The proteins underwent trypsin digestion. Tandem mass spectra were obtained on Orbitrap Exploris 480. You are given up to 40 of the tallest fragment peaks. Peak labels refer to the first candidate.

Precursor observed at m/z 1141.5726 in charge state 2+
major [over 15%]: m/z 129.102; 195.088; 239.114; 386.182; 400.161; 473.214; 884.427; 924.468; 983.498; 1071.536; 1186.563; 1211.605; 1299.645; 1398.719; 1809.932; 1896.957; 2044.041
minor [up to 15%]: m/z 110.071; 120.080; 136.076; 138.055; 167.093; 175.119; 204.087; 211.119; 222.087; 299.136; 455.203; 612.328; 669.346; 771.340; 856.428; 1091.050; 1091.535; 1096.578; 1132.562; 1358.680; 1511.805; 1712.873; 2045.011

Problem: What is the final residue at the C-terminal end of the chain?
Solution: Arginine (R)

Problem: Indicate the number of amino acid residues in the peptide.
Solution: 21 amino acid residues.

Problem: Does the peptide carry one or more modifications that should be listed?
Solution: The answer is no.

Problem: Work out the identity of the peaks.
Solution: 239.114 is b2, 1071.536 is y10, 386.182 is b3, 1809.932 is y17, 924.468 is y9, 1398.719 is y13, 1299.645 is y12, 473.214 is b4, 1186.563 is y11, 1896.957 is y18, 884.427 is b8, 983.498 is b9, 2044.041 is y19, 1211.605 is b11, 669.346 is y6, 1511.805 is y14, 455.203 is b4-H2O, 1358.680 is b12, 175.119 is y1, 120.080 is imm F, 771.340 is b7, 856.428 is a8, 110.071 is imm H, 1712.873 is y16, 1132.562 is prec-H2O++, 211.119 is a2, 1096.578 is b10, 1091.050 is y20++, 612.328 is y5, 299.136 is internal-PSN

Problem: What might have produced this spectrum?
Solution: THFSPSNIVLDFPSAGPGPWR
Probability: 0.99